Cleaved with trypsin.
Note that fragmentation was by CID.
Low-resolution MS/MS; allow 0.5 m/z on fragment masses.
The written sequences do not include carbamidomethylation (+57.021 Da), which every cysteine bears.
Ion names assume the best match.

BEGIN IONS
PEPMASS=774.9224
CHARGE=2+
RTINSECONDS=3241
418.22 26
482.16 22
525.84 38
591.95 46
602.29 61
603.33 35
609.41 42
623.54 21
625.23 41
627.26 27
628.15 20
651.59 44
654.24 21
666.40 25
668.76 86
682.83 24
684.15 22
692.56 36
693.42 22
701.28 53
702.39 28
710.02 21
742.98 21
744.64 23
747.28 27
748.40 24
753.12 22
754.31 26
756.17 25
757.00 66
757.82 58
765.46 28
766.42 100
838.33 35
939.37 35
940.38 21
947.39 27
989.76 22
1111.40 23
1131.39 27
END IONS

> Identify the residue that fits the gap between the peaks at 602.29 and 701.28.
The match is valine (V): gap 98.99, residue mass 99.07.

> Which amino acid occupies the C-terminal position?
Lysine, K.

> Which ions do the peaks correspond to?
- 418.22: y4
- 602.29: y6
- 701.28: y7
- 838.33: y8
- 939.37: y9
- 591.95: y11(2+)
- 627.26: y12(2+)
- 482.16: b5
- 947.39: b9
- 1131.39: b11
- 666.40: b13(2+)
- 702.39: y7 M+1
- 940.38: y9 M+1

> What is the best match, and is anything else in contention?
(pyro)-QAIADQTHVALSLAK (confidence 0.99)

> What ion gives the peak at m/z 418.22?
m/z 418.22 = y4; the last 4 residues (SLAK), charge 1+.

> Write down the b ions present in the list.
b5, b9, b11 and b13.